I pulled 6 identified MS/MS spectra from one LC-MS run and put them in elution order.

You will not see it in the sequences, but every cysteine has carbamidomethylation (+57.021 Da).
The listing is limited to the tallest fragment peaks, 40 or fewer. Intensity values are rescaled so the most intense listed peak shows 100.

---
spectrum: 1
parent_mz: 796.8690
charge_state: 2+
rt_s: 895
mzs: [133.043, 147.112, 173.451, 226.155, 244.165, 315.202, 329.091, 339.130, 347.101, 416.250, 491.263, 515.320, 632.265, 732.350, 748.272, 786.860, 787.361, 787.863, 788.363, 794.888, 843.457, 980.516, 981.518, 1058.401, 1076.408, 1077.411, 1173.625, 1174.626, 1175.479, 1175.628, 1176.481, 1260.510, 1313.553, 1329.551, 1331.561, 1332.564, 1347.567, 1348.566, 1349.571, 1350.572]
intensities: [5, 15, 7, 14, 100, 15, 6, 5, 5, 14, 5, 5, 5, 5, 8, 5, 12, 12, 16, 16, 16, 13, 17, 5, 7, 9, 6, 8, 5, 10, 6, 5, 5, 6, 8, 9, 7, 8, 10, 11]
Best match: EGCTYHGDGVVTAPK isolated at M+2
Probability correct: 99%
Modifications: only the fixed ones; Cleavages seen: 8 of 14; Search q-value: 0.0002
Peak annotations: 133.043 -> C(cam) immonium; 147.112 -> y1; 226.155 -> y2-H2O; 244.165 -> y2; 315.202 -> y3; 329.091 -> b3-H2O; 347.101 -> b3; 416.250 -> y4; 515.320 -> y5; 748.272 -> b6; 786.860 -> p-H2O++; 787.361 -> p-H2O++ isotope; 787.863 -> p-H2O++ 2nd isotope; 788.363 -> p-H2O++ 3rd isotope; 843.457 -> y9; 980.516 -> y10; 981.518 -> y10 isotope; 1058.401 -> b10-H2O; 1076.408 -> b10; 1077.411 -> b10 isotope; 1175.479 -> b11; 1176.481 -> b11 isotope; 1329.551 -> b13-H2O; 1347.567 -> b13; 1348.566 -> b13 isotope; 1349.571 -> b13 2nd isotope; 1350.572 -> b13 3rd isotope

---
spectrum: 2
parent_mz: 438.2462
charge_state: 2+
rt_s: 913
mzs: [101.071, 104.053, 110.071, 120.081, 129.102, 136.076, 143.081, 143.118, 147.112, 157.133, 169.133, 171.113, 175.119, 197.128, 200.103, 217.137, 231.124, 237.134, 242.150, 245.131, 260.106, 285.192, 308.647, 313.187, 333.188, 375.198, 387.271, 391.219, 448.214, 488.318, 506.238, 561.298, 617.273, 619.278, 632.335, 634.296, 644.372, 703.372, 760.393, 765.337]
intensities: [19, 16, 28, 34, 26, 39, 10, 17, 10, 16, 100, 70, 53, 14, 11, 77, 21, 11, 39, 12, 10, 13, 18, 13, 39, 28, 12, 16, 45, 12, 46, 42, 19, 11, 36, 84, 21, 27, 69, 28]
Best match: LGAALDASR isolated at M+2
Probability correct: 99%
Modifications: none; Cleavages seen: 7 of 8; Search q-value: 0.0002
Peak annotations: 143.118 -> a2; 171.113 -> b2; 175.119 -> y1; 200.103 -> GAA internal; 242.150 -> b3; 285.192 -> a4; 313.187 -> b4; 333.188 -> y3; 448.214 -> y4; 561.298 -> y5; 632.335 -> y6; 703.372 -> y7; 760.393 -> y8

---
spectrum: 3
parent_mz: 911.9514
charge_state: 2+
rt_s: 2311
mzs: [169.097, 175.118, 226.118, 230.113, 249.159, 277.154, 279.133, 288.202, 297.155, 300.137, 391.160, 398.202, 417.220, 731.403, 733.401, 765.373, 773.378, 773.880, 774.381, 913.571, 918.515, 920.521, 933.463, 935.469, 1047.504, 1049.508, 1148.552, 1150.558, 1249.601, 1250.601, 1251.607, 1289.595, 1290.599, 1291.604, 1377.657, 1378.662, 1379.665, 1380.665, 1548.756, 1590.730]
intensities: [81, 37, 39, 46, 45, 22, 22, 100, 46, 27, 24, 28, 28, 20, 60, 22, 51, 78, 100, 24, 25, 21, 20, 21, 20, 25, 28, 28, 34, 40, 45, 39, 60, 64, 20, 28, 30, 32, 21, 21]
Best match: LYPAGATTNSDAGVTDLR isolated at M+1
Probability correct: 99%
Modifications: none; Cleavages seen: 9 of 17; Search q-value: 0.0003
Peak annotations: 175.118 -> y1; 226.118 -> PAG internal; 230.113 -> GAT internal; 249.159 -> a2; 277.154 -> b2; 288.202 -> y2; 297.155 -> PAGA internal; 398.202 -> PAGAT internal; 731.403 -> y7; 773.378 -> y16++; 773.880 -> y16++ isotope; 774.381 -> y16++ 2nd isotope; 933.463 -> y9; 1047.504 -> y10; 1148.552 -> y11; 1249.601 -> y12; 1250.601 -> y12 isotope; 1251.607 -> y12 2nd isotope; 1377.657 -> y14; 1378.662 -> y14 isotope; 1379.665 -> y14 2nd isotope; 1380.665 -> y14 3rd isotope

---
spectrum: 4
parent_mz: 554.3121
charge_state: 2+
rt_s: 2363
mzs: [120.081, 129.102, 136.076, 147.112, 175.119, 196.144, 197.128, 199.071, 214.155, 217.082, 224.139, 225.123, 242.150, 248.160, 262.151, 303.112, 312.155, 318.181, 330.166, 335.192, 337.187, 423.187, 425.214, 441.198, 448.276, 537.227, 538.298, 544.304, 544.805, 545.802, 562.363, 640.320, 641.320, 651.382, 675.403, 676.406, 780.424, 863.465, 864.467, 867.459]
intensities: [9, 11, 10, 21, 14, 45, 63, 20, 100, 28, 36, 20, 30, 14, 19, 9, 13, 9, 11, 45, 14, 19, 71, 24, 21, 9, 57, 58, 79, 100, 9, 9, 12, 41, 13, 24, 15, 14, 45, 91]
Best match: QLGMNIISTK isolated at M+3
Probability correct: 99%
Modifications: none; Cleavages seen: 6 of 9; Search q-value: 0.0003
Peak annotations: 129.102 -> y1-H2O; 147.112 -> y1; 214.155 -> a2; 224.139 -> b2-H2O; 225.123 -> b2-NH3; 242.150 -> b2; 248.160 -> y2; 303.112 -> GMN internal; 335.192 -> y3; 448.276 -> y4; 675.403 -> y6; 676.406 -> y6 isotope; 863.465 -> y8; 864.467 -> y8 isotope

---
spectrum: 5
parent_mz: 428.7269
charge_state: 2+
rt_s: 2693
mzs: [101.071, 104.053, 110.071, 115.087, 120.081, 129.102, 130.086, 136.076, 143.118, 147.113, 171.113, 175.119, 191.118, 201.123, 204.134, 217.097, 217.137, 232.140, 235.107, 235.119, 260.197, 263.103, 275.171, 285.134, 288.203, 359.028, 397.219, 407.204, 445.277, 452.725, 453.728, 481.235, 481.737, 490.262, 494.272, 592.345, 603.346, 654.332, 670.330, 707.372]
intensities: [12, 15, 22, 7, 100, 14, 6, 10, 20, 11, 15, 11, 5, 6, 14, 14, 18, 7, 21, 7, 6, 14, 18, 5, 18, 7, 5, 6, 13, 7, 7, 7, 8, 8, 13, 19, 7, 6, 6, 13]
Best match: FDFGLAGK isolated at M+2
Probability correct: 99%
Modifications: none; Cleavages seen: 6 of 7; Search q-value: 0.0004
Peak annotations: 120.081 -> F immonium; 129.102 -> y1-H2O; 130.086 -> y1-NH3; 143.118 -> GL-CO internal; 147.113 -> y1; 171.113 -> GL internal; 204.134 -> y2; 235.107 -> a2; 263.103 -> b2; 275.171 -> y3; 445.277 -> y5; 592.345 -> y6; 707.372 -> y7

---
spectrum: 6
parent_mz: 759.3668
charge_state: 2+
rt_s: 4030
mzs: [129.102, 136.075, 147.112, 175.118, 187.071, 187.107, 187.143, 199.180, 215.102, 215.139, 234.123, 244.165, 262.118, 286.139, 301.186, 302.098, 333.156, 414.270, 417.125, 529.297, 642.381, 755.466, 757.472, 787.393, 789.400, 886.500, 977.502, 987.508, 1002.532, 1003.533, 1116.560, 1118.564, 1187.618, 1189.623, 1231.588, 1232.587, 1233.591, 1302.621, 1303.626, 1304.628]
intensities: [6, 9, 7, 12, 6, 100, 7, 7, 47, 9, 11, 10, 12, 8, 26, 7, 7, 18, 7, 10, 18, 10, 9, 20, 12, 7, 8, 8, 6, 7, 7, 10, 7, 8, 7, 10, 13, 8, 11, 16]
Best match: DVADDDMILDIGPK isolated at M+1
Probability correct: 99%
Modifications: none; Cleavages seen: 11 of 13; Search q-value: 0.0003
Peak annotations: 129.102 -> y1-H2O; 147.112 -> y1; 187.071 -> AD internal; 187.107 -> a2; 215.102 -> b2; 244.165 -> y2; 286.139 -> b3; 301.186 -> y3; 302.098 -> ADD internal; 414.270 -> y4; 417.125 -> ADDD internal; 529.297 -> y5; 642.381 -> y6; 755.466 -> y7; 886.500 -> y8; 1116.560 -> y10; 1231.588 -> y11; 1232.587 -> y11 isotope; 1233.591 -> y11 2nd isotope; 1302.621 -> y12; 1303.626 -> y12 isotope; 1304.628 -> y12 2nd isotope

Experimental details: Enzyme: trypsin. Fragmentation was carried out by HCD, with Orbitrap Fusion as the instrument.